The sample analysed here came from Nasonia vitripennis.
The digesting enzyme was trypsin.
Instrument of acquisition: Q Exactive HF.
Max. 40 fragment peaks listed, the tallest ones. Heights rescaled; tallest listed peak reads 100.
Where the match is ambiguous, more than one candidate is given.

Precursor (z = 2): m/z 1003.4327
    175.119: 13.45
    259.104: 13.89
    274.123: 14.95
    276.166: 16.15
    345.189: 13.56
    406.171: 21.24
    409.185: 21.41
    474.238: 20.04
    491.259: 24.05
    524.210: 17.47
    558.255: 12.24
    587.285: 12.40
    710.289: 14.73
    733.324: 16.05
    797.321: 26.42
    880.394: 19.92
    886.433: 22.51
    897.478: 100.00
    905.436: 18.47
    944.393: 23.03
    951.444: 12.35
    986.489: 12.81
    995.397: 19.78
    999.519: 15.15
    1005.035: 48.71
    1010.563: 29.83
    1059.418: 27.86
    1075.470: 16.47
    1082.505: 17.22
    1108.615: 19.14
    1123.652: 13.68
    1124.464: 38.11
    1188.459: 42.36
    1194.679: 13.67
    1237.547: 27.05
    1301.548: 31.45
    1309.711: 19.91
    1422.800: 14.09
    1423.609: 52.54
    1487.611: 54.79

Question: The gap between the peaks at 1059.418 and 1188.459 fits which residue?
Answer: The gap amounts to 129.041; the matching residue is glutamate (E) at residue mass 129.043.

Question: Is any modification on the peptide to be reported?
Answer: Yes. What should be reported: oxidation on M16.

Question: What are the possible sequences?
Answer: FSNGLGEIEDFSWDSM(ox)R (99%)

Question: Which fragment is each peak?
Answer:
175.12 → y1
259.10 → internal SNG
345.19 → y3-64
406.17 → b4
409.19 → y3
524.21 → y4
710.29 → y5
733.32 → y6-64
797.32 → y6
880.39 → y7-64
944.39 → y7
1059.42 → y8
1124.46 → y9-64
1188.46 → y9
1237.55 → y10-64
1301.55 → y10
1423.61 → y12-64
1487.61 → y12

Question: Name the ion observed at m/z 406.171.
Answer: m/z 406.171: b4, the first 4 residues (FSNG), charge 1+.

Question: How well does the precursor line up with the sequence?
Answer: The theoretical value, m/z 1003.4335, yields a relative error of -0.8 ppm.

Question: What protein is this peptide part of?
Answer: Uncharacterized protein (A0A7M7TCF4), residues 295 to 311.

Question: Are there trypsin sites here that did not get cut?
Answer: It has none.